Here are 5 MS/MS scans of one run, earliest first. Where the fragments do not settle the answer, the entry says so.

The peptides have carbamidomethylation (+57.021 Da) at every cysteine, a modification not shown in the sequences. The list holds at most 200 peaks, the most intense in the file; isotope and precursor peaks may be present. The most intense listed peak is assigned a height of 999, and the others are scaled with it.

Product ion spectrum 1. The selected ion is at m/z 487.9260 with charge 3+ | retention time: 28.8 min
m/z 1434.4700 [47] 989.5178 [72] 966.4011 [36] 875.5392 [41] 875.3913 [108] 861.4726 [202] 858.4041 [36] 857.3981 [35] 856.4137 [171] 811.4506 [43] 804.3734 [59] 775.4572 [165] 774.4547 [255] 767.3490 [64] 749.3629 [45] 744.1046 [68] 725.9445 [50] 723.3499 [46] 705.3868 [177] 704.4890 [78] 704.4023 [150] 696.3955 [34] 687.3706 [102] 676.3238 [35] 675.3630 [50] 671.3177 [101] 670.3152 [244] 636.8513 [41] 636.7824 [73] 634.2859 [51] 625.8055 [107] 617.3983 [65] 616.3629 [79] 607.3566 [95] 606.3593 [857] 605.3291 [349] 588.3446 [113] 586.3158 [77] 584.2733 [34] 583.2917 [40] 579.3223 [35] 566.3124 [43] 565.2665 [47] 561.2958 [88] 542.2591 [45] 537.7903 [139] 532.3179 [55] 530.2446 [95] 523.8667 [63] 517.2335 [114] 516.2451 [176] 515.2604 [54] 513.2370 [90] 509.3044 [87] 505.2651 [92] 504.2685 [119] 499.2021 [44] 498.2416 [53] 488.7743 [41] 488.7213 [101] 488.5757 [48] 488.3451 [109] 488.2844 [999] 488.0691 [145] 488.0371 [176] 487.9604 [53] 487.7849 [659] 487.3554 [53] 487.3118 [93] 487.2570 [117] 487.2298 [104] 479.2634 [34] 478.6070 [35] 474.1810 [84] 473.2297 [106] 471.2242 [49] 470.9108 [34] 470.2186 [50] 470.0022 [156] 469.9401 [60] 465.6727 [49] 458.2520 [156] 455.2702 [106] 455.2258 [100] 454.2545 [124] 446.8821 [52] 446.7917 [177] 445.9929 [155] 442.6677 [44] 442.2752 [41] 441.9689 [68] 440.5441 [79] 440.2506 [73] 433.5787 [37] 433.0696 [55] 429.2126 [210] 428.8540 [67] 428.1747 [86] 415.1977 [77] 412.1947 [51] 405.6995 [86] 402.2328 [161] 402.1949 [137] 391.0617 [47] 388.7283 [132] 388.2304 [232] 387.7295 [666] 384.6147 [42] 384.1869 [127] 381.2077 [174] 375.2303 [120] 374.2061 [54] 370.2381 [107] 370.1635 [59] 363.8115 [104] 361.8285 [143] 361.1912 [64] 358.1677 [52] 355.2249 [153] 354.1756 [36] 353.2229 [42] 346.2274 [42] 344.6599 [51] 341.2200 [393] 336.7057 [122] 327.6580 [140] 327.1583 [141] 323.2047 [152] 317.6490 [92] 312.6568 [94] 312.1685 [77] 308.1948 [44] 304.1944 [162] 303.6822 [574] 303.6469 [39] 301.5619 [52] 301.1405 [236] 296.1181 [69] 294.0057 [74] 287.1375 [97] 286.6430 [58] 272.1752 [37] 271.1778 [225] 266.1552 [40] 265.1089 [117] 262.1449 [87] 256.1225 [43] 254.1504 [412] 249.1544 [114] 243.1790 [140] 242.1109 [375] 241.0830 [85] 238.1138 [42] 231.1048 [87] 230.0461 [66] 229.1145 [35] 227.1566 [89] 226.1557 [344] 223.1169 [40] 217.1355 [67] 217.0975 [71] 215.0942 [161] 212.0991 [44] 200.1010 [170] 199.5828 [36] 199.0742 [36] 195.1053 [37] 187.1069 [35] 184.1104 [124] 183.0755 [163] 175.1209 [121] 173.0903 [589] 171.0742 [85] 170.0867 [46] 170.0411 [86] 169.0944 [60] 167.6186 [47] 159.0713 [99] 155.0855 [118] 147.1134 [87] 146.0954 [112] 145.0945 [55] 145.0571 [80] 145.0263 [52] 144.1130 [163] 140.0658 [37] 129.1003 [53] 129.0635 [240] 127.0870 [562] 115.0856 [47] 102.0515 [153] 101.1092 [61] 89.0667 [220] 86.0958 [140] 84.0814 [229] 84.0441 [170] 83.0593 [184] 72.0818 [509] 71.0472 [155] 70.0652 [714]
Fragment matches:
147.1134 → y1
341.2200 → y3
509.3044 → y5
606.3593 → y6
303.6822 → y6^2
774.4547 → y8
387.7295 → y8^2
861.4726 → y9
989.5178 → y10
566.3124 → y12^2
173.0903 → b2
402.1949 → b5
473.2297 → b6
856.4137 → b10
129.1003 → y1-H2O
226.1557 → y2-H2O
323.2047 → y3-H2O
242.1109 → b3-H2O
384.1869 → b5-H2O
455.2258 → b6-H2O
583.2917 → b7-H2O
584.2733 → b7-NH3
670.3152 → b8-H2O
145.0945 → a2
358.1677 → internal AAQS
70.0652 → imm(P)
84.0441 → imm(Q-NH3)
84.0814 → imm(K-NH3)
227.1566 → y2-H2O iso1
388.2304 → y8^2 iso1
388.7283 → y8^2 iso2
671.3177 → b8-H2O iso1
775.4572 → y8 iso1
Putative peptide: ATSAAAQSPAPPAPPK
Conf.: high, 99%

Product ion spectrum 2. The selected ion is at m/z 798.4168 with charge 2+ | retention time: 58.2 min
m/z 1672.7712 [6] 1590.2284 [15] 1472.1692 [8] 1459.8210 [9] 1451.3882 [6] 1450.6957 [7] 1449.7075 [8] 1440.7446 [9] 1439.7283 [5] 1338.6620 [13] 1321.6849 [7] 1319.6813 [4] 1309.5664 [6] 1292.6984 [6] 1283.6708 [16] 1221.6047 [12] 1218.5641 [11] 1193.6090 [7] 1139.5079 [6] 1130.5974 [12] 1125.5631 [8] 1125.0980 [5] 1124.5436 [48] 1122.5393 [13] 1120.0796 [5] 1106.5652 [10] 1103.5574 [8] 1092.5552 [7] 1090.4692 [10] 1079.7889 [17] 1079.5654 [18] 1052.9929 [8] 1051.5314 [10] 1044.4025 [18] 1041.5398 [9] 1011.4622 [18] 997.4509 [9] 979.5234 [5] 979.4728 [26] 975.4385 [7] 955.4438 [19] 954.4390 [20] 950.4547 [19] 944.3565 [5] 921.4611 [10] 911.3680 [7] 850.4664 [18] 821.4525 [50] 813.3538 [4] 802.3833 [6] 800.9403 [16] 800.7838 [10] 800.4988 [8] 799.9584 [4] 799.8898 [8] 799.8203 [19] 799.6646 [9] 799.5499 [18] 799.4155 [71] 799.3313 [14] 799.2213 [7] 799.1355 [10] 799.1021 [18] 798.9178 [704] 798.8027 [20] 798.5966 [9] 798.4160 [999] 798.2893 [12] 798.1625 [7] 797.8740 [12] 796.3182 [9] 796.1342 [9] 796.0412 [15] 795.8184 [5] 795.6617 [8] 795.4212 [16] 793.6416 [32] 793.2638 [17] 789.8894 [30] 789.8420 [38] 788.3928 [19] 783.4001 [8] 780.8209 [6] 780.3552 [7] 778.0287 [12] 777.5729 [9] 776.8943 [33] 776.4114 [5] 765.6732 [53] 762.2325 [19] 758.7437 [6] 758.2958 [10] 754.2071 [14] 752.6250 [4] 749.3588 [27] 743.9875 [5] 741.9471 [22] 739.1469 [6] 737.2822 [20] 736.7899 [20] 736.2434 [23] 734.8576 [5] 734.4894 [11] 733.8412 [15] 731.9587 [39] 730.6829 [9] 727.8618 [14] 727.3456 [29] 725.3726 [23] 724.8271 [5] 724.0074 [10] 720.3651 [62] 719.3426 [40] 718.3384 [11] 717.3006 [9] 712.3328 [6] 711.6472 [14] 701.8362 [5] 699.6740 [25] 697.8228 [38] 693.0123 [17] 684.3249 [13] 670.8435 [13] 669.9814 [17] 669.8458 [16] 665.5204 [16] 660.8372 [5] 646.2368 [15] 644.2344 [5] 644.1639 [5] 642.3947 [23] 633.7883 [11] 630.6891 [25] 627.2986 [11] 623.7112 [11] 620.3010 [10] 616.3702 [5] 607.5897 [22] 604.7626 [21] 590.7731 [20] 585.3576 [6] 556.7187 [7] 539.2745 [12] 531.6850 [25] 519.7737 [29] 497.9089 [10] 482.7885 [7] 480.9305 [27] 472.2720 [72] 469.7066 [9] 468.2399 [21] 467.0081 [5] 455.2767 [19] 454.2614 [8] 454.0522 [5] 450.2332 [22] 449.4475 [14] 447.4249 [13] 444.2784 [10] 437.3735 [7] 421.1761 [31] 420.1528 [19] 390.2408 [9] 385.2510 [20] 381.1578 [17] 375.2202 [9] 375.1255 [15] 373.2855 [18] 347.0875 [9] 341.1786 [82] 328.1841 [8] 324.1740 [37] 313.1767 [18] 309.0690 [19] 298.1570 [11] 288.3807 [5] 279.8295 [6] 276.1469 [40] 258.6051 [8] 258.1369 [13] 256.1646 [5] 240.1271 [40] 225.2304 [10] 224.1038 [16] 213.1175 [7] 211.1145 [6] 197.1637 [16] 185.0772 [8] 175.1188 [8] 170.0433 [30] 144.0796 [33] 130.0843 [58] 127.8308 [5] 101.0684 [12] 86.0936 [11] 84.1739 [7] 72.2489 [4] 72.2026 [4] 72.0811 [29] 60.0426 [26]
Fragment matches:
468.2399 → y4
539.2745 → y5
725.3726 → y7
954.4390 → y10
1011.4622 → y11
1124.5436 → y12
669.8458 → y14^2
1439.7283 → y15
720.3651 → y15^2
472.2720 → b5
585.3576 → b6
1449.7075 → b16
130.0843 → y1-NH3
660.8372 → y14-H2O^2
341.1786 → b4-H2O
454.2614 → b5-H2O
444.2784 → a5
789.8894 → precursor-NH3^2
60.0426 → imm(S)
72.0811 → imm(V)
86.0936 → imm(L/I)
955.4438 → y10 iso1
Putative peptide: GVTTIIGGGDSVAAVEK + a sodium ion in place of a proton (+21.982 Da) (site open)
Conf.: fairly high, 90%

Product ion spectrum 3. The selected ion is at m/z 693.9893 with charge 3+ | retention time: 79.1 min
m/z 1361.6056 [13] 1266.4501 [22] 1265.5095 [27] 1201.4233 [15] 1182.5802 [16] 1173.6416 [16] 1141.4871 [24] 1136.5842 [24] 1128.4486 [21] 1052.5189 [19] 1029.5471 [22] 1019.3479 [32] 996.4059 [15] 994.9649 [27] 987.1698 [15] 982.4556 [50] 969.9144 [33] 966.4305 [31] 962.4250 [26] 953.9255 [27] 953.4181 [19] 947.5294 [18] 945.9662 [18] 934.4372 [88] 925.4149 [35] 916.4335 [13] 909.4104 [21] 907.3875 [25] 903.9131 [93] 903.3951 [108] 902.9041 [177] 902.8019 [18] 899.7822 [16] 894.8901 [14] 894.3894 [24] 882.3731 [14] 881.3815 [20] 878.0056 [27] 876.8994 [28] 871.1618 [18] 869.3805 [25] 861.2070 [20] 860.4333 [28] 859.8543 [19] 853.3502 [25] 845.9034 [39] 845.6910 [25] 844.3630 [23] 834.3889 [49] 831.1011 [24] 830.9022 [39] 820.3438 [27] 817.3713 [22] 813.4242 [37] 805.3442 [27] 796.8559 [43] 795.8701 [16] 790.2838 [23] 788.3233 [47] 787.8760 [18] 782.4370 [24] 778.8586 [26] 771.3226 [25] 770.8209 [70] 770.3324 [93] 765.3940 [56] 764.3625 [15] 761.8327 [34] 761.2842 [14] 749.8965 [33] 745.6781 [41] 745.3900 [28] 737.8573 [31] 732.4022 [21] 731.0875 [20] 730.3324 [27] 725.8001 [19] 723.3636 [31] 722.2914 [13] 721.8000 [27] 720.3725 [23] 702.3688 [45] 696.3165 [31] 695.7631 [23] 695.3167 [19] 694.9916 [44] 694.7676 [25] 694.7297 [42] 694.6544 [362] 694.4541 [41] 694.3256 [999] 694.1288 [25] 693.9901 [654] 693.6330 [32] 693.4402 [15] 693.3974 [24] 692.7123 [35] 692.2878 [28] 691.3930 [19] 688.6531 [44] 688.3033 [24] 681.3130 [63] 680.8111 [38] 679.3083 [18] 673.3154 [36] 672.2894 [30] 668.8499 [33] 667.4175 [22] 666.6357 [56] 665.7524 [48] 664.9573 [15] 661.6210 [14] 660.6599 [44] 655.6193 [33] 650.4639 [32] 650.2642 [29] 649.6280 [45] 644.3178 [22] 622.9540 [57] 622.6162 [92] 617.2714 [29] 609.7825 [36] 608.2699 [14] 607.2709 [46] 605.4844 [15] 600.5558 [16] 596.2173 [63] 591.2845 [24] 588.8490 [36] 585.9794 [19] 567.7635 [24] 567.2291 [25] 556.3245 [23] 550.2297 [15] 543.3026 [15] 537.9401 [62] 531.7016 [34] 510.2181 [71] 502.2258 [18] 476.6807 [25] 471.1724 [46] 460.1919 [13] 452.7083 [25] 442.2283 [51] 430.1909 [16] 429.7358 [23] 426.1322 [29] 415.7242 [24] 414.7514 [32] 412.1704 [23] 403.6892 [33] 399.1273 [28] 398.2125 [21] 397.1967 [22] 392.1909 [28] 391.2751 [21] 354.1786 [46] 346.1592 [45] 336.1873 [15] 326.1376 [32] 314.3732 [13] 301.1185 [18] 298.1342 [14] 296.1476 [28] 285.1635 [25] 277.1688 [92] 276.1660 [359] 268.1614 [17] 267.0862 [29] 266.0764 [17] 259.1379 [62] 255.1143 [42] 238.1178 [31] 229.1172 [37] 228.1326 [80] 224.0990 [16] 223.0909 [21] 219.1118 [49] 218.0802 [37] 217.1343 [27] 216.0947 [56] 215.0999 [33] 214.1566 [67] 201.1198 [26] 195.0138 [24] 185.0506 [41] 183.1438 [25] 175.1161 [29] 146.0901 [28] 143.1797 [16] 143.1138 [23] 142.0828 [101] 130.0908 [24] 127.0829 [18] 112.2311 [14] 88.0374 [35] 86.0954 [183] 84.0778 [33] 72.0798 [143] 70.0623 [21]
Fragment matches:
175.1161 → y1
276.1660 → y2
607.2709 → y5
834.3889 → y7
721.8000 → y12^2
770.3324 → y13^2
876.8994 → y15^2
215.0999 → b2
442.2283 → b4
259.1379 → y2-NH3
817.3713 → y7-NH3
761.8327 → y13-NH3^2
688.3033 → precursor-NH3^3
693.9901 → precursor^3
70.0623 → imm(P)
72.0798 → imm(V)
86.0954 → imm(L/I)
277.1688 → y2 iso1
608.2699 → y5 iso1
694.3256 → precursor^3 iso1
694.6544 → precursor^3 iso2
694.9916 → precursor^3 iso3
Putative peptide: VDLNVPLDDNLNITDDTR and a calcium ion in place of two protons (+37.947 Da), position not fixed by the fragments
Conf.: fairly high, 90%

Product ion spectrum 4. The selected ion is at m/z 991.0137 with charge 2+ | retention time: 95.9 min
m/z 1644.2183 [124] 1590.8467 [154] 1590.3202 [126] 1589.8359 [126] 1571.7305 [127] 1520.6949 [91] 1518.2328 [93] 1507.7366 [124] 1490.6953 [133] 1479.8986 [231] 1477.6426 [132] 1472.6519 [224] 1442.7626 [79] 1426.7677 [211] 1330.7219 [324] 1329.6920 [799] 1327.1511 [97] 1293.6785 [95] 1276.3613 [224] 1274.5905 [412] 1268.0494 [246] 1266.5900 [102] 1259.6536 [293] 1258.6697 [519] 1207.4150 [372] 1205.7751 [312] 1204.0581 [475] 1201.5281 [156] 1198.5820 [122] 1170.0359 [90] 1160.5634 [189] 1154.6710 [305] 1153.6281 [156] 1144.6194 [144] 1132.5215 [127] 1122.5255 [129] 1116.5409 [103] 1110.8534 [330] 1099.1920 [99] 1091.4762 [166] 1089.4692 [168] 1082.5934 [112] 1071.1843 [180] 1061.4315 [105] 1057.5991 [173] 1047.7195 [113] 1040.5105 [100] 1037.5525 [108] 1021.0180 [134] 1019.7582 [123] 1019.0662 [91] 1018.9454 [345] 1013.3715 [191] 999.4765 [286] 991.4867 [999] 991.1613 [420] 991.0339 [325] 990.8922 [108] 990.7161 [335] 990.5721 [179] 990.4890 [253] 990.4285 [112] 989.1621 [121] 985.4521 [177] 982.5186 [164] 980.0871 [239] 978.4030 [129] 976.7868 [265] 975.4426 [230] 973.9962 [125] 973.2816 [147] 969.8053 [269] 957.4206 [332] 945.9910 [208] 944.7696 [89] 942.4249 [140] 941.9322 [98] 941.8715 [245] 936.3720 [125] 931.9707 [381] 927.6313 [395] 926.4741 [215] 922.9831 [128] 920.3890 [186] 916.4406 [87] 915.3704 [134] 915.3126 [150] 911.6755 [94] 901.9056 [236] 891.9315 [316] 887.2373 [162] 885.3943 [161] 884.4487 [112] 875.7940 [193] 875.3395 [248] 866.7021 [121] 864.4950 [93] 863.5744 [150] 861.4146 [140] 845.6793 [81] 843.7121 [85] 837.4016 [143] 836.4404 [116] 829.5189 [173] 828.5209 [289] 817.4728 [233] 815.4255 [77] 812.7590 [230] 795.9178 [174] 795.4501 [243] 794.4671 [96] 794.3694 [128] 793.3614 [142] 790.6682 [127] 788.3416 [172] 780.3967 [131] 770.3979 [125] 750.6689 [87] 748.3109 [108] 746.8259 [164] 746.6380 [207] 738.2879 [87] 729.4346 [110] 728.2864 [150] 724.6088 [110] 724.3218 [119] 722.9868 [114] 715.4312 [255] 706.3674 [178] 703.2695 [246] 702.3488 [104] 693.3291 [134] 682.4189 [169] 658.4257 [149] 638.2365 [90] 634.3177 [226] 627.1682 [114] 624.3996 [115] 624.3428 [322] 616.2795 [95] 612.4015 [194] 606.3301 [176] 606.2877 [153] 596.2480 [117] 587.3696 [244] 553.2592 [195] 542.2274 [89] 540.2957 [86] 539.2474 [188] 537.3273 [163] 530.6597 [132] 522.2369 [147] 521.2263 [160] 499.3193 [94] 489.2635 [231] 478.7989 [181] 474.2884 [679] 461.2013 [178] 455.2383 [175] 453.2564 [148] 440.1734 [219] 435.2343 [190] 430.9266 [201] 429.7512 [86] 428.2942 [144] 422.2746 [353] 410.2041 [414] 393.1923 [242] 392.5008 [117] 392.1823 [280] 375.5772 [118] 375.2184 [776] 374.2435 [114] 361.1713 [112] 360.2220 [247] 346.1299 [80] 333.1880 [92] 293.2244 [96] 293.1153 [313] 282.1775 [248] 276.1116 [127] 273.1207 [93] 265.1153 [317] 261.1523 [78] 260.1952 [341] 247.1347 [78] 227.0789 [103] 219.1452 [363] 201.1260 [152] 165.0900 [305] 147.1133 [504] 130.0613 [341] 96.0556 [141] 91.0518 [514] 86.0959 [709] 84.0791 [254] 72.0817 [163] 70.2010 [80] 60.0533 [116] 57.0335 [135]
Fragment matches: none
Putative peptide: no reliable match

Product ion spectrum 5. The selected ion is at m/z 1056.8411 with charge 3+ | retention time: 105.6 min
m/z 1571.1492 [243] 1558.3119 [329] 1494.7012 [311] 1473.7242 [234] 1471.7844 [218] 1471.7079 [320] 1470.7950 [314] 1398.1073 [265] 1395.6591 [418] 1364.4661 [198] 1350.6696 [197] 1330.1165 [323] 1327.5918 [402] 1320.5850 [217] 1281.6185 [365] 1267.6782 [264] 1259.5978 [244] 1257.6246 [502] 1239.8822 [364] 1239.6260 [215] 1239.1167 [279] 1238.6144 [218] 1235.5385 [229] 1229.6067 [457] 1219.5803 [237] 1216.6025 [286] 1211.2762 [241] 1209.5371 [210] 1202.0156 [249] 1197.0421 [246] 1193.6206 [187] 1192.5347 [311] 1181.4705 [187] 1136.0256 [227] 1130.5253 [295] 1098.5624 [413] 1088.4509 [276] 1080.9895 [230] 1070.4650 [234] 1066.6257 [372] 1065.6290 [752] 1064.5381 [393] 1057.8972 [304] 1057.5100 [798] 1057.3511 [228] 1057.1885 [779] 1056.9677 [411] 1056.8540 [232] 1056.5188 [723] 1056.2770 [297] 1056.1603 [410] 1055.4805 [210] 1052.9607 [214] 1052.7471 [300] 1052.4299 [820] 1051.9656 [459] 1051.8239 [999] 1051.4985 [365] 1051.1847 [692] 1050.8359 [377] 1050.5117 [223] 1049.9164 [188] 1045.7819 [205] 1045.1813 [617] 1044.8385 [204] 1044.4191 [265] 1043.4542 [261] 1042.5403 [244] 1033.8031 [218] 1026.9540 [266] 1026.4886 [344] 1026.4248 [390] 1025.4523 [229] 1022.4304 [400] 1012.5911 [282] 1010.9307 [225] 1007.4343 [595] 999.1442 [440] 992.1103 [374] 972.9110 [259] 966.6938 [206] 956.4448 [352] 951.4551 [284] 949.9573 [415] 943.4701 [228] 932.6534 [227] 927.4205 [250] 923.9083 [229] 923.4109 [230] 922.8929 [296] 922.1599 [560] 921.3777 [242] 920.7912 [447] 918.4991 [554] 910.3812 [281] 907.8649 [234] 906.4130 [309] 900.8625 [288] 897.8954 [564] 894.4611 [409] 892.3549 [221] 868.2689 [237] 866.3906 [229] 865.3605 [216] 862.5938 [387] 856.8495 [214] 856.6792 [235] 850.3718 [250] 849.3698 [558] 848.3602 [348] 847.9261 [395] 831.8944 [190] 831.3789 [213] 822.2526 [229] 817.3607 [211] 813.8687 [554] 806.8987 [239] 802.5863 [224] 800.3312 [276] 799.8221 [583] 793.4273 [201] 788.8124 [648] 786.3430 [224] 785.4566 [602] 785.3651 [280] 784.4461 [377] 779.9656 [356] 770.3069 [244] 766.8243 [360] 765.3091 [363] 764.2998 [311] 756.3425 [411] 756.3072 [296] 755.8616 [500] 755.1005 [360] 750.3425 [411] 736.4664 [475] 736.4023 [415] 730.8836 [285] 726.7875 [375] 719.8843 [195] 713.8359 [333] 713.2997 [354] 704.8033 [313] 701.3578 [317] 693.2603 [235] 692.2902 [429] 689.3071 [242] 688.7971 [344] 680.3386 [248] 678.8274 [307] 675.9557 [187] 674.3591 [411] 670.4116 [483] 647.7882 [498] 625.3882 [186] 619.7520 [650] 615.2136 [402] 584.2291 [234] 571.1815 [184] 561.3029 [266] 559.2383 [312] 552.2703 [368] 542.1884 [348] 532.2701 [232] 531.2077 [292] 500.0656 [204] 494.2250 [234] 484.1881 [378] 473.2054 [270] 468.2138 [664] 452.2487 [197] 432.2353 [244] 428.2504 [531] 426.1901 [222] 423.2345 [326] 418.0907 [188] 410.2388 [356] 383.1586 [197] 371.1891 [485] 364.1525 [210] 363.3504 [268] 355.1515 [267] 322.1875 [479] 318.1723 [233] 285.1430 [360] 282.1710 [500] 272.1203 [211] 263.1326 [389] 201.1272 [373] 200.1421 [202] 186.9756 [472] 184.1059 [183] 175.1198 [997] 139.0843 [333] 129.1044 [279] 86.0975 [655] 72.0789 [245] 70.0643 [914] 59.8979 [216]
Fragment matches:
175.1198 → y1
322.1875 → y2
423.2345 → y3
552.2703 → y4
680.3386 → y5
793.4273 → y6
894.4611 → y7
1257.6246 → y10
1471.7079 → y12
1007.4343 → b9
906.4130 → b17^2
704.8033 → b13-NH3^2
897.8954 → b17-NH3^2
1050.5117 → precursor-H2O^3
70.0643 → imm(P)
72.0789 → imm(V)
86.0975 → imm(L/I)
Putative peptide: QEDGPEHTIFVGDLSADVTDFTLQETFR as its M+1 isotope
Conf.: medium, 80%

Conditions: The sample under study is from Morus alba. Conditions of this sample: material: suspension culture cells; extract: total protein, phenol extraction, tryptic digest. Digestion enzyme: trypsin. Spectra were acquired by CID fragmentation; the instrument was 6550 iFunnel Q-TOF LC/MS.